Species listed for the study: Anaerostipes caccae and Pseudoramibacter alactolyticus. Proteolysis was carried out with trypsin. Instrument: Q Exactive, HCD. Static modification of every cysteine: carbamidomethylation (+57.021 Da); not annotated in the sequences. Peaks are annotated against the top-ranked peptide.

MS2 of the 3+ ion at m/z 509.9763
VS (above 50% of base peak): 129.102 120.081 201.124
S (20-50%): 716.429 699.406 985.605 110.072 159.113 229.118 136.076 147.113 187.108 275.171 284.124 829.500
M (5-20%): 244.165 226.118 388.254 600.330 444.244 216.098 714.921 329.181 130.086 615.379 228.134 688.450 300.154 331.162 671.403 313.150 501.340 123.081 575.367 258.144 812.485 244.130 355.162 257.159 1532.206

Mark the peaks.
ion	m/z
y_1	147.11
y_2	275.17
y_3	388.25
y_4	501.34
y_5	615.38
y_6	716.43
y_7	829.50
y_9	985.61
y_12++	671.40
y_13++	714.92
b_2	187.11
b_6	600.33
b_7	699.41
b_8	812.49
y_1-H2O	129.10
y_1-NH3	130.09
y_2-H2O	257.16
y_2-NH3	258.14
b_3-H2O	284.12
a_2	159.11
internal-TN	216.10
internal-NL	228.13
internal-DK	244.13
internal-SDK-H2O	313.15
internal-ITN	329.18
internal-SDK	331.16
internal-SDKI	444.24

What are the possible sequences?
VSDKIGVITNLLQK
Probability: 99%

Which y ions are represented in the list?
y1, y2, y3, y4, y5, y6, y7, y9, y12 and y13.

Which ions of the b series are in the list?
b2, b6, b7 and b8.